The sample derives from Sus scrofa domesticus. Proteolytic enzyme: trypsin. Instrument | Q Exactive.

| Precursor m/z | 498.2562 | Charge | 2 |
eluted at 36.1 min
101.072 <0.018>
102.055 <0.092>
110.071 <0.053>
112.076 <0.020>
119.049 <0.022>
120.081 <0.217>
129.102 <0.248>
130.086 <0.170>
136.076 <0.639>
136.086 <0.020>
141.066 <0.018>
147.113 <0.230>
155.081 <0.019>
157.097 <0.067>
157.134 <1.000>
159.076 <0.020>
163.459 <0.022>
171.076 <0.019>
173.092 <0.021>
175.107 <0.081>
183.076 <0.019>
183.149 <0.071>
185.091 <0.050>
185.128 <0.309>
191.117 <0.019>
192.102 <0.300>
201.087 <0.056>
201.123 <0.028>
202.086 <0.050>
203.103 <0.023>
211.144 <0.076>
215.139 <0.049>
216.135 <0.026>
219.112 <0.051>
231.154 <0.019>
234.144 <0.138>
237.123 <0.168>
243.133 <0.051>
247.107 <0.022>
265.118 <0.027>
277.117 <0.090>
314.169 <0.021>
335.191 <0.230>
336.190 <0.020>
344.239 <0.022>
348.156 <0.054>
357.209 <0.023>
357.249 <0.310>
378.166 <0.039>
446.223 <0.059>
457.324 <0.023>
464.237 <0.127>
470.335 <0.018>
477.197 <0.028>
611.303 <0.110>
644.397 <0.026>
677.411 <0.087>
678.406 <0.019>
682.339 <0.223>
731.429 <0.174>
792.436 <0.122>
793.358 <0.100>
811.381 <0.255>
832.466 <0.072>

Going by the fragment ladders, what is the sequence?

Taking the precursor at m/z 498.2562 with its charge of 2+, we get a neutral mass of 994.498 Da.

y series, C-terminal residue first, counted from water plus a proton (19.018):
y1 147.113: +128.095 = K
y2 234.144: +87.031 = S
y3 335.191: +101.047 = T
y4 464.237: +129.046 = E
y5 611.303: +147.066 = F
y6 682.339: +71.036 = A
y7 811.381: +129.042 = E
Taking the last y ion from MH+ leaves 184.12 = a gap that could be A + L/I

Beginning at a proton (1.007), read the b ions from the N-terminus:
b2 185.128: +184.121 = a gap that could be A + L/I
b3 314.169: +129.041 = E

Result: {184.121}EAFETSK, incomplete where a mass is shown.

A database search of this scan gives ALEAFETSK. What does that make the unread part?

- AL: calculated 184.121, observed 184.121
The whole peptide comes to 994.497 Da, against 994.498 measured.

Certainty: secure
Ions assigned: 102.06 [immonium E], 120.08 [immonium F], 129.10 [y1-H2O], 130.09 [y1-NH3], 147.11 [y1], 157.13 [a2], 173.09 [EA-CO internal], 183.08 [EA-H2O internal], 185.13 [b2], 191.12 [AF-CO internal], 201.09 [EA internal], 215.14 [LE-CO internal], 216.14 [y2-H2O], 219.11 [AF internal], 234.14 [y2], 243.13 [LE internal], 277.12 [FE internal], 314.17 [b3], 335.19 [y3], 348.16 [EAF internal], 378.17 [FET internal], 446.22 [y4-H2O], 464.24 [y4], 477.20 [EAFE internal], 611.30 [y5], 682.34 [y6], 811.38 [y7]